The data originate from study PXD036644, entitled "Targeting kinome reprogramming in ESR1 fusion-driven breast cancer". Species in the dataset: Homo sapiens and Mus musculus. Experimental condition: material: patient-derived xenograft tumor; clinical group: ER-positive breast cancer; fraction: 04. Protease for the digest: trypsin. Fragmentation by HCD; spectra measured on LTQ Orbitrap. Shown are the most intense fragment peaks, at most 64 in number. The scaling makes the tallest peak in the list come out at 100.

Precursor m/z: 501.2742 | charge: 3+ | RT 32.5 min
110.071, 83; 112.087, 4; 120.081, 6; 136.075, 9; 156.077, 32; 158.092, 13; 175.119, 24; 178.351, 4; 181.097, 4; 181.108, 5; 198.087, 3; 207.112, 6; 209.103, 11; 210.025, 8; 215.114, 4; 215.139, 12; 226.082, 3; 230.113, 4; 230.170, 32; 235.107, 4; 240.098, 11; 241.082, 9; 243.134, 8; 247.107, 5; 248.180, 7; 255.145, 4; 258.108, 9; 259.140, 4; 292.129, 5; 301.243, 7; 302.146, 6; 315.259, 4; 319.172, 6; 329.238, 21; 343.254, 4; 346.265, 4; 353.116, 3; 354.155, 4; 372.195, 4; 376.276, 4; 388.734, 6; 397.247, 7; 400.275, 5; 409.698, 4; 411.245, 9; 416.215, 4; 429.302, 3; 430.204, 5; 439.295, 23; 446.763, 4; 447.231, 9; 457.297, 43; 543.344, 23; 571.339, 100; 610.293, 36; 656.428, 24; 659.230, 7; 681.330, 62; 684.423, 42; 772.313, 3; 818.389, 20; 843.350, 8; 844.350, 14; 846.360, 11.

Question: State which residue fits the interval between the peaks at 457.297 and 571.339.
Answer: For a gap of 114.042, the match is asparagine (N), with residue mass 114.043.

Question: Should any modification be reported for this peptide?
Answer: Yes, namely a TMT 6/10/11-plex tag on the N-terminus.

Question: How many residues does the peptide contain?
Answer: It has 11 residues.

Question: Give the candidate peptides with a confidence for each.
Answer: (+229.16)-VQNLHAYQSGR (0.99)

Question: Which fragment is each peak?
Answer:
- 110.071: imm. H
- 112.087: imm. R-NH3
- 136.075: imm. Y
- 158.092: y(1)-NH3
- 175.119: y(1)
- 181.108: internal HA-CO
- 207.112: internal AY-CO
- 209.103: internal HA
- 215.114: y(2)-NH3
- 230.170: intact tag
- 235.107: internal AY
- 292.129: internal YQ
- 301.243: a(1)
- 302.146: y(3)-NH3
- 319.172: y(3)
- 329.238: b(1)
- 409.698: y(7)^2
- 411.245: b(5)^2
- 429.302: a(2)
- 430.204: y(4)-NH3
- 446.763: b(6)^2
- 447.231: y(4)
- 457.297: b(2)
- 543.344: a(3)
- 571.339: b(3)
- 610.293: y(5)
- 656.428: a(4)
- 681.330: y(6)
- 684.423: b(4)
- 818.389: y(7)

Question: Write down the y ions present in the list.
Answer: y1, y3, y4, y5, y6 and y7.